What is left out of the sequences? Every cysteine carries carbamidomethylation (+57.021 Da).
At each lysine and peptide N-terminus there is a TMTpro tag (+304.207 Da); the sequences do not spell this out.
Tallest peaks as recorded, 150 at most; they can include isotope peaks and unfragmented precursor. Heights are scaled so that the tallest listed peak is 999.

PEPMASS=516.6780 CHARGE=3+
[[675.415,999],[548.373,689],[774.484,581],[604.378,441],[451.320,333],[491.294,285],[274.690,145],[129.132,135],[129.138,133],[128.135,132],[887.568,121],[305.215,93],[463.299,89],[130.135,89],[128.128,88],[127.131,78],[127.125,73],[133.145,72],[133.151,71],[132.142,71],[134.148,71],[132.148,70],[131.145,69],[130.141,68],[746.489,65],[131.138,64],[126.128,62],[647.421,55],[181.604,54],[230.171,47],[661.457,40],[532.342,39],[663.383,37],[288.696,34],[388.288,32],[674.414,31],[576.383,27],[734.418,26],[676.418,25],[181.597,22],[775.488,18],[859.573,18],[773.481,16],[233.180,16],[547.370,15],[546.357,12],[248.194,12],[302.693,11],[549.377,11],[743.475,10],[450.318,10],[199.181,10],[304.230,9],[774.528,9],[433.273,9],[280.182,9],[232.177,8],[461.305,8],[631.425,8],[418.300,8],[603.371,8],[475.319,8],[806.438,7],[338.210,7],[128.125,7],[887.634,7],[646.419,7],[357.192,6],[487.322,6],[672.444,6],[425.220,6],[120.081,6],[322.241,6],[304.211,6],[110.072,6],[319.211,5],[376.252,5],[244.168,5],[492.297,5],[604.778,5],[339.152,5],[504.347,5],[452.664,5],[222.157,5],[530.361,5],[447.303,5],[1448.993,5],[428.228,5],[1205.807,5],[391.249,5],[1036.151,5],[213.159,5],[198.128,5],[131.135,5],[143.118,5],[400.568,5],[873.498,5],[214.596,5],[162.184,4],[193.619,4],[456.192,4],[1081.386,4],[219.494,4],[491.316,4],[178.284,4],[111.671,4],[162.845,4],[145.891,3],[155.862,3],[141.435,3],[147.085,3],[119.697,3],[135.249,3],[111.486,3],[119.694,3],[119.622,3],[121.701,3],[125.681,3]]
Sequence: WLAVLLPK
Confidence: 99%
Also possible: none found
Modified residues: only the fixed ones
Bonds covered: 7 of 7
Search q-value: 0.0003
Order not shown by the fragments: none
Fragment matches:
451.320	y1
548.373	y2
274.690	y2^2
661.457	y3
491.294	b1
604.378	b2
675.415	b3
774.484	b4
887.568	b5
530.361	y2-H2O
463.299	a1
576.383	a2
647.421	a3
746.489	a4
859.573	a5
213.159	int. VL
305.215	whole tag
126.128	reporter ion
127.125	reporter ion
127.131	reporter ion
128.125	reporter ion
128.128	reporter ion
128.135	reporter ion
129.132	reporter ion
129.138	reporter ion
130.135	reporter ion
130.141	reporter ion
131.135	reporter ion
131.138	reporter ion
131.145	reporter ion
132.142	reporter ion
132.148	reporter ion
133.145	reporter ion
133.151	reporter ion
134.148	reporter ion
492.297	b1 M+1
549.377	y2 M+1
676.418	b3 M+1
775.488	b4 M+1

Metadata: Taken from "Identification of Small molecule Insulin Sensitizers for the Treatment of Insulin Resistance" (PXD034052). The biological source of the sample is Mus musculus. The study develops a luminescence-based high-throughput assay for GLUT4 translocation and identifies a small-molecule insulin sensitizer that acts through Unc119 proteins, independently of PPAR. Proteomics samples were TMTpro 16-plex labelled, pooled and fractionated, so each run holds a mix of conditions. The sample: multiplex: pooled TMTpro-16plex channels of mixed experimental conditions. The proteins were cleaved with trypsin. Precursors were fragmented using HCD; instrument: Orbitrap Eclipse.